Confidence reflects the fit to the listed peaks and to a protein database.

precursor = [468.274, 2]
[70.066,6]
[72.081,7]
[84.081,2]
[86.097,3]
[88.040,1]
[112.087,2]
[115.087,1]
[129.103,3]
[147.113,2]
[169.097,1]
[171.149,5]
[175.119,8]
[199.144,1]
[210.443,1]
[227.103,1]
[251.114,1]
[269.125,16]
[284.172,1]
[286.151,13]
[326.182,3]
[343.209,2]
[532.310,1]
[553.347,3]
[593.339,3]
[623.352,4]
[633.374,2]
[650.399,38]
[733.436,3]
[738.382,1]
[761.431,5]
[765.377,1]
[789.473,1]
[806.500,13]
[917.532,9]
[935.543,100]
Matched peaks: 175.119 -> y1 +R; 343.209 -> y3 +PA; 553.347 -> y5 +PL; 650.399 -> y6 +P; 806.500 -> y7 +R; 286.151 -> b2 +ER; 593.339 -> b5 +PPL; 761.431 -> b7 +PA; 326.182 -> y3-17; 633.374 -> y6-17; 789.473 -> y7-17; 269.125 -> b2-17; 733.436 -> a7; 935.543 -> parent; 169.097 -> int(PA); 70.066 -> immonium P; 86.097 -> immonium L/I; 112.087 -> immonium R-17
Top candidate: ERPPLPAR
Posterior probability: 99%
Close rivals: n/a
Explained intensity: 83%; Bonds covered: 5 of 7; Protein's organism: Nitrososphaera viennensis

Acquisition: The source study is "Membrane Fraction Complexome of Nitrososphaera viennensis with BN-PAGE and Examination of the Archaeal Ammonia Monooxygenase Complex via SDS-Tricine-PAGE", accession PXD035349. Sample: Nitrososphaera viennensis EN76. The enzyme used for digestion was trypsin. The instrument in this experiment was Q Exactive HF. Peaks come from MaxQuant's processed lists, in which most multiply charged fragments are given as 1+.